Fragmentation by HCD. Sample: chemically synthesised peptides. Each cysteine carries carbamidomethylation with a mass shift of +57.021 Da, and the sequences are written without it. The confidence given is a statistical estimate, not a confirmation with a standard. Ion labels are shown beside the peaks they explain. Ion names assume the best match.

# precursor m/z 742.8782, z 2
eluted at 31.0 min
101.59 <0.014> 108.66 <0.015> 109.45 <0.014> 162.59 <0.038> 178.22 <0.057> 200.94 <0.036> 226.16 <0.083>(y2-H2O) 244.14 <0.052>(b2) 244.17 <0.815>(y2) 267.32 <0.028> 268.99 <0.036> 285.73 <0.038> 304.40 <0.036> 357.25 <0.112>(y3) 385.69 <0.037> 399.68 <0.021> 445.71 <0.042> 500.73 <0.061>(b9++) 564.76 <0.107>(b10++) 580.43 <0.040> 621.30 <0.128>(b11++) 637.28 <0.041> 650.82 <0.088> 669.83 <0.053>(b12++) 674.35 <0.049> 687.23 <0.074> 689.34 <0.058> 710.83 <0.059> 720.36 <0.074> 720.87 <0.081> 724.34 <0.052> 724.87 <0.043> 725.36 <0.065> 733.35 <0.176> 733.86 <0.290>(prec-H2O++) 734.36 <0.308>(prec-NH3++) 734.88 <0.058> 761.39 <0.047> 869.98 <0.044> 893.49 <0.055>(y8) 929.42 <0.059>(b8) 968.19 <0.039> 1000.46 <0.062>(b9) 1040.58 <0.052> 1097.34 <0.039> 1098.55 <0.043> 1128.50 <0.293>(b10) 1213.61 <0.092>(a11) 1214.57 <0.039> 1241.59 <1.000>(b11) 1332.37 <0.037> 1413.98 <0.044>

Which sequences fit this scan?
SRNSFSSYAQLPK
P(correct): 99%

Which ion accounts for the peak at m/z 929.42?
For m/z 929.42, the assignment is b8: the first 8 residues (SRNSFSSY), charge 1+.

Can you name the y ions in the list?
y2, y3 and y8.

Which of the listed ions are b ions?
b2, b8, b9, b10, b11 and b12.